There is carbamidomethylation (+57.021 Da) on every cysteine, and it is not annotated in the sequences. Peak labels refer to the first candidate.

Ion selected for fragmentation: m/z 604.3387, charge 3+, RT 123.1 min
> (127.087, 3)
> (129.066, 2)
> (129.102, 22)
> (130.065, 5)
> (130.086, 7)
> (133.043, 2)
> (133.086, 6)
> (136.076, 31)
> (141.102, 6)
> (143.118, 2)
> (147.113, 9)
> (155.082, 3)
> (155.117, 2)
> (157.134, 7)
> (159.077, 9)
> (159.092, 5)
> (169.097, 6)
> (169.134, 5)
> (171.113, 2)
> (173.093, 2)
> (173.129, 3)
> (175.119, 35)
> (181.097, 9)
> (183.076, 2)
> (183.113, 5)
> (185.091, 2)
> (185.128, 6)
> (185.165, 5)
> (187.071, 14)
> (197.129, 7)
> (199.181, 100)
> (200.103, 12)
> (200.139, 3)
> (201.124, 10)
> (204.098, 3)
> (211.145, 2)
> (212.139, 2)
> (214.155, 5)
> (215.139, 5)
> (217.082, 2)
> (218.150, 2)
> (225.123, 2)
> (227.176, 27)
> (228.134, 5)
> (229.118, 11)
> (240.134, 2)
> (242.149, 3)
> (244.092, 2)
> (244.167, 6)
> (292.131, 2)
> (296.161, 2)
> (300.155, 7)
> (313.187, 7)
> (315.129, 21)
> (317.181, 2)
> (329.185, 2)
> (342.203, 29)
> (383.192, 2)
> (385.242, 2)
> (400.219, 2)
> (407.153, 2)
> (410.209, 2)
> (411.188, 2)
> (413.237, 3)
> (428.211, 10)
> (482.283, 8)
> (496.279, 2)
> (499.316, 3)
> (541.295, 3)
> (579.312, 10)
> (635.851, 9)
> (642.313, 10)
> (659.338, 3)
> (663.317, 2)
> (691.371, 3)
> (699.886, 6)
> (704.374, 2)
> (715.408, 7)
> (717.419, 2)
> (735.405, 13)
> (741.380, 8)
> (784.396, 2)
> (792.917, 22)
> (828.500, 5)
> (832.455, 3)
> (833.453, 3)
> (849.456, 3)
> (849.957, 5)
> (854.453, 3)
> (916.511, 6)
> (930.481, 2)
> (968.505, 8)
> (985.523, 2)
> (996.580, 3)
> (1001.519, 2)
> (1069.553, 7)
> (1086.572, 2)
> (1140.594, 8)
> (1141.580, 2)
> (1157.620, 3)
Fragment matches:
175.119,y_1 +R
499.316,y_4 +PAR
659.338,y_5 +C
985.523,y_9
1086.572,y_10 +T
1157.620,y_11 +A
579.312,y_11^2
635.851,y_12^2 +L
699.886,y_13^2 +Q
735.405,y_14^2 +A
792.917,y_15^2 +D
849.456,y_16^2 +L
227.176,b_2 +LL
342.203,b_3 +D
413.237,b_4 +A
541.295,b_5 +Q
482.283,y_4-17
642.313,y_5-17
741.380,y_6-17
854.453,y_7-17
968.505,y_9-17
1069.553,y_10-17
1140.594,y_11-17
691.371,y_13-17^2
784.396,y_15-17^2
199.181,a_2
385.242,a_4
141.102,int PA-28
143.118,int GL-28
155.082,int AT-18
157.134,int LA-28
159.077,int TG
169.097,int PA
171.113,int GL
173.093,int AT
185.128,int LA
187.071,int DA
200.103,int AQ
201.124,int LD-28
214.155,int QL-28
228.134,int GGL
229.118,int LD
242.149,int QL
300.155,int LDA
313.187,int AQL
315.129,int DAQ
428.211,int LDAQ
133.043,imm(C(cam))
849.957,y_16^2 iso1
Candidate: LLDAQLATGGLVCPARR [99%]
Modifications: only the fixed ones
Calculated monoisotopic mass: 1809.9883 Da
Cleavages seen: 11 of 16
Taxon: Homo sapiens
Neutral mass: 1809.994 Da
Residues the ladder does not order: G9-V12, P14-R16

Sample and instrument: Organism: Homo sapiens. Experimental condition: material: cell line; strain: OVCAR5. Digestion: trypsin. Dissociation method: HCD.